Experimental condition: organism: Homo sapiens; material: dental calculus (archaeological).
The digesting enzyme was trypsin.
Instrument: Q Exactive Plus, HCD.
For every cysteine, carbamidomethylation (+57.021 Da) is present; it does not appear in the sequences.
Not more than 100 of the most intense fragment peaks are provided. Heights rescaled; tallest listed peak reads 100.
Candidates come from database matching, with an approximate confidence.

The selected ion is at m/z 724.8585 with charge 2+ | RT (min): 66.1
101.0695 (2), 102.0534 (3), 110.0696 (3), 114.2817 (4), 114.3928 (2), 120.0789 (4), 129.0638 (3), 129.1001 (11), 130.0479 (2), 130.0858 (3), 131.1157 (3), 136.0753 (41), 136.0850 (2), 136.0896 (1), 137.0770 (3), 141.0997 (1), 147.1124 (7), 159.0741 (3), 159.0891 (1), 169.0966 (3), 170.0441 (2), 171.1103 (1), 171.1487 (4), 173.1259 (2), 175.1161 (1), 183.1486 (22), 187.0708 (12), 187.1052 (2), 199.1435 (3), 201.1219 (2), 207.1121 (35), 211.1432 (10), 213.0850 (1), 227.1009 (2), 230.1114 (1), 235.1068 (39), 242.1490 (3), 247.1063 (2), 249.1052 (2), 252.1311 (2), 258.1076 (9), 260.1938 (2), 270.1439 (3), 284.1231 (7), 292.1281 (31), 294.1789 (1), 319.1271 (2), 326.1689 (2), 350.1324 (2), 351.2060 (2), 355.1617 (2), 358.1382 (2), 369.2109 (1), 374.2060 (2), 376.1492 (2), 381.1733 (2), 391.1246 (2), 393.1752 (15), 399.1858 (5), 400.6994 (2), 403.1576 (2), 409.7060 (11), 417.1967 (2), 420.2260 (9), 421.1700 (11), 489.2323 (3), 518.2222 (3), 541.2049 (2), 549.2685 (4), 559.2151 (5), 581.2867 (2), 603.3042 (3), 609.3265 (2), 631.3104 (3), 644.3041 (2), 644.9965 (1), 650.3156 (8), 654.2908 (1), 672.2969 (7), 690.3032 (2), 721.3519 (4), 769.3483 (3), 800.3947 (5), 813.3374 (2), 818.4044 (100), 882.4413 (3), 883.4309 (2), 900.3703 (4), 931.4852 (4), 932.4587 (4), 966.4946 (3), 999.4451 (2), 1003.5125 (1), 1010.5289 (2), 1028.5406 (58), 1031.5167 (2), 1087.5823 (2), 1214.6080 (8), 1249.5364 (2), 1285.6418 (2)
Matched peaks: 818.4044 y7, 1028.5406 y9, 136.0753 immonium Y, 235.1068 b2, 207.1121 a2, 292.1281 b3, 183.1486 int(PI-28), 393.1752 a4, 187.0708 int(GE), 409.7060 y7(2+), 421.1700 b4, 129.1001 y1-18, 211.1432 int(PI), 258.1076 int(AGE), 420.2260 y3, 650.3156 y5, 1214.6080 y11, 672.2969 int(PATECL), 147.1124 y1, 284.1231 int(GEP), 800.3947 y7-18, 399.1858 int(PATE), 559.2151 int(PATEC), 931.4852 y8, 549.2685 y4, 721.3519 y6, 130.0858 y1-17, 102.0534 immonium E, 270.1439 int(PAT), 129.0638 int(AG), 159.0741 int(GE-28), 169.0966 int(PA), 631.3104 b6, 518.2222 b5, 137.0770 immonium Y+i, 227.1009 int(EP), 609.3265 int(PIPATE), 1285.6418 y12, 403.1576 b4-18, 355.1617 int(AGEP), 101.0695 int(AG-28), 260.1938 y2, 1010.5289 y9-18, 252.1311 int(PAT-18), 391.1246 int(TEC), 400.6994 y7-18(2+)
ID: YAGEPIPATECLK 0.99
PTMs: only the fixed ones
Chemical formula: C64H101N15O21S
Calculated monoisotopic mass: 1447.7017 Da
Precursor error: +0.5 ppm
Bonds covered: 12 of 12
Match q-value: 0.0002
Neutral mass: 1447.702 Da
Order not fixed by the main ion series: none